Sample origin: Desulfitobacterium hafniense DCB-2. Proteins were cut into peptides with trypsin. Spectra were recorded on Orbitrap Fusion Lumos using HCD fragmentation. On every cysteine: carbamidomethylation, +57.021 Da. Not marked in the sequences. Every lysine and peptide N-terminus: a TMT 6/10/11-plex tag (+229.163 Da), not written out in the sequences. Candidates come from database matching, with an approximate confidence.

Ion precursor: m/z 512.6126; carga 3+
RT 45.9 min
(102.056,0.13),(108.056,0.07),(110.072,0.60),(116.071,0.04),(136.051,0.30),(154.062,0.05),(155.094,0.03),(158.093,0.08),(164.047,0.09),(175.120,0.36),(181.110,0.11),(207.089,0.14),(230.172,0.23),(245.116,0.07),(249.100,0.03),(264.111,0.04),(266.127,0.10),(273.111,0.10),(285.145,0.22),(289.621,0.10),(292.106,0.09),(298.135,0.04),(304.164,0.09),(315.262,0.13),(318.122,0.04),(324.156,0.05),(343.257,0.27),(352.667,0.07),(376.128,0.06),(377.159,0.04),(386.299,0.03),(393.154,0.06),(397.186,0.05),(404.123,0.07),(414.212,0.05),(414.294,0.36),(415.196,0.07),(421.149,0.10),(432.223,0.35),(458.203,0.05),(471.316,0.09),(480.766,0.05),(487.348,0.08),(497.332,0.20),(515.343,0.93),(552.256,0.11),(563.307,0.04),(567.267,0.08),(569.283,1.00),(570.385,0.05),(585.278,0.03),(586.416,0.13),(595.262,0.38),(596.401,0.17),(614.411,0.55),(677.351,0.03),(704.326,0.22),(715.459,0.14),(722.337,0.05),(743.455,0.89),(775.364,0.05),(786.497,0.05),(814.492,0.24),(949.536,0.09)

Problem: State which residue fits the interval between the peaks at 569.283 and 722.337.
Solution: A gap of 153.054 fits histidine (H) with oxidation, residue mass 153.054.

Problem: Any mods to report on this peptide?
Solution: Yes, this peptide carries oxidation on H7.

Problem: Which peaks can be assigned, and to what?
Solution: [(102.056, "immonium E"), (110.072, "immonium H"), (158.093, "y1-17"), (175.120, "y1"), (230.172, "intact tag"), (266.127, "internal-HQ"), (285.145, "y4^2+"), (304.164, "y2"), (315.262, "a1"), (343.257, "b1"), (352.667, "y5-18^2+"), (386.299, "a2"), (414.212, "y3-18"), (414.294, "b2"), (415.196, "y3-17"), (432.223, "y3"), (487.348, "a3"), (497.332, "b3-18"), (515.343, "b3"), (552.256, "y4-17"), (569.283, "y4"), (586.416, "a4"), (596.401, "b4-18"), (614.411, "b4"), (704.326, "y5-18"), (715.459, "a5"), (722.337, "y5"), (743.455, "b5"), (775.364, "y6-18"), (786.497, "a6"), (814.492, "b6"), (949.536, "b7-18")]

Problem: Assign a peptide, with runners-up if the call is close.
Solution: {"IATVEAH(ox)HQER": "90%"}

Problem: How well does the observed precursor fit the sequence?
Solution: Since the calculated m/z is 512.6091, the error works out to +6.8 ppm.